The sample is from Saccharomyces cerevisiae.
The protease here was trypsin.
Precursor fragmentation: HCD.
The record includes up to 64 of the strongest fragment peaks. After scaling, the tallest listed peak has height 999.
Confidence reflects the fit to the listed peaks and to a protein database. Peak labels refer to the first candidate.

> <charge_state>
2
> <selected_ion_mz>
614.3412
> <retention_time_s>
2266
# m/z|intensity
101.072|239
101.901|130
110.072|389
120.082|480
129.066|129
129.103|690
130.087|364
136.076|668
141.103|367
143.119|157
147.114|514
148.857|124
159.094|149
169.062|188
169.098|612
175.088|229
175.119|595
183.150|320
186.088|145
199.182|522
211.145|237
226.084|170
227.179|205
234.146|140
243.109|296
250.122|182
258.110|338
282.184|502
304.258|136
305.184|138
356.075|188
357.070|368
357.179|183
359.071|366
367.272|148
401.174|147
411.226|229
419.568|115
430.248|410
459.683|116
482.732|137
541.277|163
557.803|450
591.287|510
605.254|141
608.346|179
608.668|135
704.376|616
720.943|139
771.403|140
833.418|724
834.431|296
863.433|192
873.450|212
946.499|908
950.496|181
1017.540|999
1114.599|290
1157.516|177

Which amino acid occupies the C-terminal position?
Arginine, R.

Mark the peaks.
1017.540 y9; 946.499 y8; 833.418 y7; 704.376 y6; 175.119 y1; 591.287 y5; 282.184 b3; 557.803 y10^2; 183.150 a2; 1114.599 y10; 101.072 Imm-Q; 211.145 b2; 411.226 int PALE

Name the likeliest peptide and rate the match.
LPALEISNQSR
Conf.: 99%